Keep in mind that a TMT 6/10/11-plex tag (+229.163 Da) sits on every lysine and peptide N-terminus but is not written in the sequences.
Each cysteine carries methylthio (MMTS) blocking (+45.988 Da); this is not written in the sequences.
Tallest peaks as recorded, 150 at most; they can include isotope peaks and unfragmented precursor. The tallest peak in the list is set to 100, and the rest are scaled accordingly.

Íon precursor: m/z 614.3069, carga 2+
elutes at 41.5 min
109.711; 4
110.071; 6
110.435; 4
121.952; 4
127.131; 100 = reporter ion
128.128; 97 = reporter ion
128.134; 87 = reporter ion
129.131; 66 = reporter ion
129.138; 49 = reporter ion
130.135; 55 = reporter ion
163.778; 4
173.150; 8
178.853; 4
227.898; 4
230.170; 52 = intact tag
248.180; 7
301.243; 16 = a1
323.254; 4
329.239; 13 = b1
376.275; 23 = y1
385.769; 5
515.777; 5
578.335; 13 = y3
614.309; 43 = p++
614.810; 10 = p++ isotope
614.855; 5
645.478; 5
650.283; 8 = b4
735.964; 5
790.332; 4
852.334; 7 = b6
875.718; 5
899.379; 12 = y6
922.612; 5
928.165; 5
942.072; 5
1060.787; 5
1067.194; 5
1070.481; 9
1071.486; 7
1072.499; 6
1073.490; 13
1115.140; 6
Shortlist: {"VCGDSDK": "75%"}
Precursor neutral mass: 1226.599 Da

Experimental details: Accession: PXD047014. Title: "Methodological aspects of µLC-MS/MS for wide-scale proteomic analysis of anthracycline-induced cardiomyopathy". The biological material was derived from Oryctolagus cuniculus. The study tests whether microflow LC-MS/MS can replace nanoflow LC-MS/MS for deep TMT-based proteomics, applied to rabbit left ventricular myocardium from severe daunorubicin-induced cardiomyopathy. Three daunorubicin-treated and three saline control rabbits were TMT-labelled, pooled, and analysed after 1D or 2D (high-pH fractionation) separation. Recorded for this sample: strain: New Zealand White; material: left ventricular myocardium; tmt channels: daunorubicin-treated and saline control, 3 animals each. Digestion enzyme: trypsin. For these measurements the instrument was Q Exactive and fragmentation was done by HCD.